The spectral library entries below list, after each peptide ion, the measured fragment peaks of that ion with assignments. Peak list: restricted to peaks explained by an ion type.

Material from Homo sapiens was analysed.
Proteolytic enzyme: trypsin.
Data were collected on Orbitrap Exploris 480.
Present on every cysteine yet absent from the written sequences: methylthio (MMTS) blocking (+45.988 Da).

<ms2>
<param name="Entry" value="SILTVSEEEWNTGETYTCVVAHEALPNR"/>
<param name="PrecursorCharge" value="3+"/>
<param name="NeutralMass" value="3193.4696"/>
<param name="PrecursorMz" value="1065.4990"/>
<mz>173.13 201.12 215.14 296.20 314.21 386.21 397.24 415.26 496.31 499.30 570.34 699.38 810.39 836.44 903.42 907.48 953.94 1001.96 1006.55 1010.97 1095.00 1104.01 1159.52 1168.53 1224.04 1254.61 1332.08 1355.65 1518.73 1619.77</mz>
<abundance>0.72 0.73 0.23 0.15 0.36 0.82 0.79 0.37 0.42 0.23 0.27 0.37 0.23 0.61 0.59 0.89 0.52 0.24 0.58 0.98 0.35 1.00 0.22 0.62 0.25 0.39 0.57 0.59 0.33 0.31</abundance>
<annotation>"a2" "b2" "internal-LT" "b3-18" "b3" "y3" "b4-18" "b4" "b5-18" "y4" "y5" "y6" "y14(2+)" "y7" "y16(2+)" "y8" "y17(2+)" "y18-18(2+)" "y9" "y18(2+)" "y19-18(2+)" "y19(2+)" "y20-18(2+)" "y20(2+)" "y21-18(2+)" "y11" "y23-18(2+)" "y12" "y13" "y14"</annotation>
</ms2>
Assignment confidence: 0.99

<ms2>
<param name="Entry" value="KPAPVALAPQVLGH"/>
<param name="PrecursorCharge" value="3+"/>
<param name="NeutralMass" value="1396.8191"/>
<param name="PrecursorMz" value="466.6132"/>
<mz>110.07 156.08 213.10 226.12 297.19 317.17 325.68 361.20 425.25 536.29 564.35 650.36 677.43 748.47</mz>
<abundance>0.09 0.24 0.28 0.33 0.15 0.12 1.00 0.11 0.25 0.14 0.86 0.51 0.76 0.29</abundance>
<annotation>"immonium H" "y1" "y2" "internal-PQ" "b3" "y6-17(2+)" "y6(2+)" "y7(2+)" "y4" "y5-17" "b6" "y6" "b7" "b8"</annotation>
</ms2>
Assignment confidence: 0.99